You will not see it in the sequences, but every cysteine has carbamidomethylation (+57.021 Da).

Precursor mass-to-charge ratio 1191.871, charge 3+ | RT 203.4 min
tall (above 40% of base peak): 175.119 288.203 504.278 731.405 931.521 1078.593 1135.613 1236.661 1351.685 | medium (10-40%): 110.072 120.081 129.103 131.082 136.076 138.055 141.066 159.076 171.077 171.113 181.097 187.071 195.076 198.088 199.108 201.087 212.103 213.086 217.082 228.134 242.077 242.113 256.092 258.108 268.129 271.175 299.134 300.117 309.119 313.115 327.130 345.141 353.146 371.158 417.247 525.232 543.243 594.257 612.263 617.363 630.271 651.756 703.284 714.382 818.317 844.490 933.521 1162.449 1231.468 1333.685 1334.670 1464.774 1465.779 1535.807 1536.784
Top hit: EGASPTSSSNEDSAAN(deam)GSAETSALDTGFSLNLSELR
How sure: high
Mods: deamidation on N16
Calculated mass: 3572.5874 Da
Intensity explained: 75%
Bonds covered: 20 of 35
Protein match: Pro-interleukin-16 (IL16, Q14005)
Location: 1020-1055
Neutral mass: 3572.591 Da
Peak identities: 120.08: F immonium, 159.08: a2, 171.11: int(PT-CO), 175.12: y1, 181.10: int(PT-H2O), 187.07: b2, 199.11: int(PT), 201.09: int(AE), 217.08: int(DT), 228.13: int(LN), 258.11: b3, 271.18: y2-NH3, 288.20: y2, 327.13: b4-H2O, 345.14: b4, 417.25: y3, 504.28: y4, 525.23: b6-H2O, 543.24: b6, 612.26: b7-H2O, 617.36: y5, 630.27: b7, 714.38: y6-NH3, 731.41: y6, 844.49: y7, 931.52: y8, 1078.59: y9, 1135.61: y10, 1162.45: b12, 1231.47: b13-H2O, 1236.66: y11, 1333.69: y12-H2O, 1334.67: y12-NH3, 1351.69: y12, 1464.77: y13, 1465.78: y13 13C, 1535.81: y14

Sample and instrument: The sample originates from Homo sapiens. Conditions of this sample: material: peripheral blood mononuclear cells; treatment: untreated control; extract: nuclear proteins; method: Q Exactive LC-MS/MS. Digestion of the proteins employed trypsin. The fragmentation method was HCD.